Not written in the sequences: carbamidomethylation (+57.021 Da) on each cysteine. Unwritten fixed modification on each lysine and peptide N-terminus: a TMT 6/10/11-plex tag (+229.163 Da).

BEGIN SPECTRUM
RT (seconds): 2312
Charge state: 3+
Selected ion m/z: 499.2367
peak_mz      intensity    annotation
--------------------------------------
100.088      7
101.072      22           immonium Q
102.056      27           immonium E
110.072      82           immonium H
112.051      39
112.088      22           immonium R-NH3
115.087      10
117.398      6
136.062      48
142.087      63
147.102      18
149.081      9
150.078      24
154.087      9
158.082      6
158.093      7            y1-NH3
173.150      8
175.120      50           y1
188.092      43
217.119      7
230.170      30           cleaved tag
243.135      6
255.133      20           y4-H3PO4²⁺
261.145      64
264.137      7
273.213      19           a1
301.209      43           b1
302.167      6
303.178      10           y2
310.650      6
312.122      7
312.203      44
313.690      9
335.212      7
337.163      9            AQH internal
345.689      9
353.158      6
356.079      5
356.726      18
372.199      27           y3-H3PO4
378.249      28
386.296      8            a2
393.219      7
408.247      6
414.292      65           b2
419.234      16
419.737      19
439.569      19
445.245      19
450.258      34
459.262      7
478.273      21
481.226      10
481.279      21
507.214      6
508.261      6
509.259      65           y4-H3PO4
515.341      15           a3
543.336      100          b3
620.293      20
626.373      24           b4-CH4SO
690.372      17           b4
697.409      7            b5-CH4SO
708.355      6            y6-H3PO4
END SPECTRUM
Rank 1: ALEM[Oxidation]AQHS[Phospho]QR, probability 0.99
Modifications: oxidation on M4 and phosphorylation on S8
Theoretical neutral mass: 1494.6853 Da
Share of listed intensity explained: 48%
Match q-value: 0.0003
Source protein: Serine/threonine-protein kinase BRSK1 (Brsk1, Q5RJI5)
Taxon: Mus musculus

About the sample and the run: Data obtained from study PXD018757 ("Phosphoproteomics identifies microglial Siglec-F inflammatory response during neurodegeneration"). Sample from Mus musculus. The sample: method: TMT labelled, phosphopeptide enrichment, LC-MS/MS. Proteolysis was carried out with trypsin. For these spectra the fragmentation method was HCD.